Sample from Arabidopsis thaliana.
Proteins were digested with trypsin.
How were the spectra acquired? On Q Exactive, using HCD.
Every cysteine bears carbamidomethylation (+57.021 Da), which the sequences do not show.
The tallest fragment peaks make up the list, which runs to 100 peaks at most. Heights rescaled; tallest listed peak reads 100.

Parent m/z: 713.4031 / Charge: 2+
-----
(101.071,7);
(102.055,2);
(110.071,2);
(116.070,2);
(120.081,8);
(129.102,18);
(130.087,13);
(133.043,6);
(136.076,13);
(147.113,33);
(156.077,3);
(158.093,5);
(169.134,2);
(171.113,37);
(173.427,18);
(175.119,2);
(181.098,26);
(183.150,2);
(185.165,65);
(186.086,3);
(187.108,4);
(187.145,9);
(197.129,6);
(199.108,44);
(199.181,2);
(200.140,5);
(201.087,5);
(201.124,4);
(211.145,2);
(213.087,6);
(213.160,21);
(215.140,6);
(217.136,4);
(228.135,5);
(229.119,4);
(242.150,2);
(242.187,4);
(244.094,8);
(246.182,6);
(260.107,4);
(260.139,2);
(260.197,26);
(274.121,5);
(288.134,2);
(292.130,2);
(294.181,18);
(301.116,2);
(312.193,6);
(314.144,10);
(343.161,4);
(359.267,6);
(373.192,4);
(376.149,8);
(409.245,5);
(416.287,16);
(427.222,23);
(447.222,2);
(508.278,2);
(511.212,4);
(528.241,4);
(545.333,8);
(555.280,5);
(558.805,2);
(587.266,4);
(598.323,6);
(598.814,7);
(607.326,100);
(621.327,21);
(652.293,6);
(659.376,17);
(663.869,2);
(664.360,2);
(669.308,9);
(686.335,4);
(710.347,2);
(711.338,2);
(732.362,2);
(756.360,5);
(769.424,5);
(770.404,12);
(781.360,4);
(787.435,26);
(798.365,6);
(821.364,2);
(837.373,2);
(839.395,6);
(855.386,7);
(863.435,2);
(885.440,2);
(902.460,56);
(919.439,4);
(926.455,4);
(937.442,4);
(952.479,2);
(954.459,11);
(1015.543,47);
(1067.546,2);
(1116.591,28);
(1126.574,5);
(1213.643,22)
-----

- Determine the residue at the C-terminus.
  Lysine, written K.

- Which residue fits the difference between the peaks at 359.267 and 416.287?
  The separation is 57.020, consistent with glycine (G) at residue mass 57.021.

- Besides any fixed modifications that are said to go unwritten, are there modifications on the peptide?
  None.

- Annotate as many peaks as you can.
  y1 +K 147.113, y2 +L 260.197, y3 +V 359.267, y4 +G 416.287, y5 +E 545.333, y6 +N 659.376, y7 +Q 787.435, y8 +D 902.460, y9 +L 1015.543, y9++ 508.278, y10 +T 1116.591, y10++ 558.805, y11 +P 1213.643, y11++ 607.326, y12++ +L 663.869, b2 +VL 213.160, b10 1067.546, y1-H2O 129.102, y1-NH3 130.087, y2-H2O 242.187, y7-H2O 769.424, y7-NH3 770.404, y8-NH3 885.440, y11-H2O++ 598.323, y11-NH3++ 598.814, a2 185.165, internal PT-CO 171.113, internal PT-H2O 181.098, internal LP-CO 183.150, internal TL-CO 187.145, internal TL-H2O 197.129, internal PT 199.108, internal LD-CO 201.124, internal LP 211.145, internal TL 215.140, internal LD 229.119, internal DQ 244.094, internal LPT-H2O 294.181, internal NEG 301.116, internal LPT 312.193, internal PTLD 427.222, internal PTLDQ 555.280, Imm-Q 101.071, Imm-E 102.055

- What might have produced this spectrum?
  VLPTLDQNEGVLK - near certain, 99%

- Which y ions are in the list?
  y1, y2, y3, y4, y5, y6, y7, y8, y9, y10, y11 and y12.

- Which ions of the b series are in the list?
  b2 and b10.

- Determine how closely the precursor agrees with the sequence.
  m/z (calc) = 713.4010; error = +2.9 ppm.

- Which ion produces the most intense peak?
  m/z 607.326 corresponds to y11++, i.e. the last 11 residues (PTLDQNEGVLK), charge 2+.